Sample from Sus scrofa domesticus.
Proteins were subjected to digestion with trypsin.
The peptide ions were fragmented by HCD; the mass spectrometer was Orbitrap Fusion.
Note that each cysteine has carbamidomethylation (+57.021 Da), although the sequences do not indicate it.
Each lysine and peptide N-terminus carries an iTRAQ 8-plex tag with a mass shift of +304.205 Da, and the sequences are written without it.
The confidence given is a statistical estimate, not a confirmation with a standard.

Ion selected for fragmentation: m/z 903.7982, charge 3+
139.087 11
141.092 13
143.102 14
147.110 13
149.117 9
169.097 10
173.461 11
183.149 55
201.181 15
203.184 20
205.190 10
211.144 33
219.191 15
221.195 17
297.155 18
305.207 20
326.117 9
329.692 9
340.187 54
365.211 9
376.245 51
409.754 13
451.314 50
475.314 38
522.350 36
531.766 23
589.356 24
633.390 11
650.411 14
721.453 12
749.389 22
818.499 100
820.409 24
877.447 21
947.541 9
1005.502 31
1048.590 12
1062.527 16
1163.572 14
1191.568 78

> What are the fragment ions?
y1 (451.314), y2 (522.350), y3 (650.411), y4 (721.453), y5 (818.499), y5^2 (409.754), y6 (947.541), y7 (1048.590), b1 (376.245), b2 (475.314), b3 (589.356), b4 (749.389), b6 (877.447), b7 (1005.502), b8 (1062.527), b9 (1191.568), y3-NH3 (633.390), a9 (1163.572), internal PA (169.097), internal PI-CO (183.149), internal PI (211.144), internal PAQ (297.155), internal EPI (340.187)

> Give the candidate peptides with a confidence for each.
AVNCAGQGEPIEMTEPAQAK
Certainty: 99%

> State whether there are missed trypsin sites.
None.

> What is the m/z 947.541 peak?
The identity of the m/z 947.541 peak is y6: the last 6 residues (EPAQAK), charge 1+.

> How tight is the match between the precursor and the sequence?
The deviation from the calculated m/z of 903.7980 is +0.2 ppm.

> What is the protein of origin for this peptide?
Titin (A0A480SN35), residues 22019 to 22038; it is shared, with other genes numbering 18.